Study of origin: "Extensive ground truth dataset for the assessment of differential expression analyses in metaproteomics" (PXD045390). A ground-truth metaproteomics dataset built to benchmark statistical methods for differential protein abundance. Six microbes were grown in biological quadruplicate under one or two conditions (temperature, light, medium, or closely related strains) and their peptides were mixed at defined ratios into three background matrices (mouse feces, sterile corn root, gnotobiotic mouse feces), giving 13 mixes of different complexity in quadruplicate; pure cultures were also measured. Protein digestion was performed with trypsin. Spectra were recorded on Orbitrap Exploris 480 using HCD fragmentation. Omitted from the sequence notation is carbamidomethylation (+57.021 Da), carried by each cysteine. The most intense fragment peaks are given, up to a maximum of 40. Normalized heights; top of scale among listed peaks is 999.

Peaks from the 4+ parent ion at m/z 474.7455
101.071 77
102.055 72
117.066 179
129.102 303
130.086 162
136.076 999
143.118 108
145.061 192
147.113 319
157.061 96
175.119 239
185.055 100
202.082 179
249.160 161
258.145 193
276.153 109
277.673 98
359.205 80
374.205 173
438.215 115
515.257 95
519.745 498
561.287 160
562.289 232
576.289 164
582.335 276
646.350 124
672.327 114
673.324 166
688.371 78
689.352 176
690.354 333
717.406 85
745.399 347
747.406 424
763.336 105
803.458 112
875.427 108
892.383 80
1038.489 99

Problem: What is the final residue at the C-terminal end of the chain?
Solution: That is lysine (K).

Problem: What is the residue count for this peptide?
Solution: 16 residues long.

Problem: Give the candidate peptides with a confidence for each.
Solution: GSARPLYIYADRQEEK
How sure: confident, 99%

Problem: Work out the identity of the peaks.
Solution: 147.113 [y1], 276.153 [y2], 689.352 [y5], 875.427 [y7], 438.215 [y7²⁺], 1038.489 [y8], 519.745 [y8²⁺], 576.289 [y9²⁺], 145.061 [b2], 582.335 [b6], 745.399 [b7], 129.102 [y1-H2O], 130.086 [y1-NH3], 258.145 [y2-H2O], 672.327 [y5-NH3], 117.066 [a2], 717.406 [a7], 374.205 [internal PLY], 101.071 [imm(Q)], 102.055 [imm(E)], 136.076 [imm(Y)]

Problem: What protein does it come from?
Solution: ATP-dependent Clp protease ATP-binding subunit ClpX (clpX, Q1MIM6, Rhizobium johnstonii), residues 405 to 420 (not unique: other genes encoding it, 1).

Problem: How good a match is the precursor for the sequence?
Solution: The computed m/z is 474.7457; the error is therefore -0.4 ppm.